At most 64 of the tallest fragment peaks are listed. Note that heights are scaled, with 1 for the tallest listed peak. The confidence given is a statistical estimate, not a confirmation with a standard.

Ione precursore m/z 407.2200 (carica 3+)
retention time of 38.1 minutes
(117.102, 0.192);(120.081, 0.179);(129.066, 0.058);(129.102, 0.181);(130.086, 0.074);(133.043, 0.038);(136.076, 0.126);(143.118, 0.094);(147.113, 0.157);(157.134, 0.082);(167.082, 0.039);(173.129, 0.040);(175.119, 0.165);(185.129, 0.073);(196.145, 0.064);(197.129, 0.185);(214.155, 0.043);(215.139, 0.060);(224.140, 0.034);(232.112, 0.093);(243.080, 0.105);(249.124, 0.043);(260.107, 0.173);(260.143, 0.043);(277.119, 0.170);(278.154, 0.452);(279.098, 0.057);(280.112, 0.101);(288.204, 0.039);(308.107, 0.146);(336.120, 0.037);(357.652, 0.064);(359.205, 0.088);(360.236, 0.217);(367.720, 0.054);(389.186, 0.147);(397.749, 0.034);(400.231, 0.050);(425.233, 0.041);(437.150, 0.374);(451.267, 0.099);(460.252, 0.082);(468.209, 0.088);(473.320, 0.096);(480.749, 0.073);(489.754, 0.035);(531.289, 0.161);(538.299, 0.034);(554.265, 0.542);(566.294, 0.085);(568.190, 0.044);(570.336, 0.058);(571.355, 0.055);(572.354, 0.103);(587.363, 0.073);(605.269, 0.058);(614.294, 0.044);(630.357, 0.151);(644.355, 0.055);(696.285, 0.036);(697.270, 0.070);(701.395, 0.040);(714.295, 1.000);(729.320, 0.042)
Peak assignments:
360.236 → y3
120.081 → Imm-F
175.119 → y1
473.320 → y4
468.209 → b4-18
359.205 → y6-17^2+
480.749 → y8-18^2+
587.363 → y5
570.336 → y5-17
367.720 → y6^2+
214.155 → a2
729.320 → b6-18
425.233 → y7^2+
489.754 → y8^2+
224.140 → b2-18
Top candidate: QIEDFNIGKR (99%)
Mods: none | Chemical formula: C53H86N16O17 | Precursor error: +2.0 ppm | Share of listed intensity explained: 17% | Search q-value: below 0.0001 | From protein: Small ribosomal subunit protein uS9m (Mrps9, G3H5N7) | Observed mass: 1218.638 Da | Order not shown by the fragments: Q1-I2, G8-K9

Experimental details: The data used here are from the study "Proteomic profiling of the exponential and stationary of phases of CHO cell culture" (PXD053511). The analysed material came from Cricetulus griseus. The digesting enzyme was trypsin. The instrument in this experiment was Orbitrap Eclipse; ions were fragmented by HCD.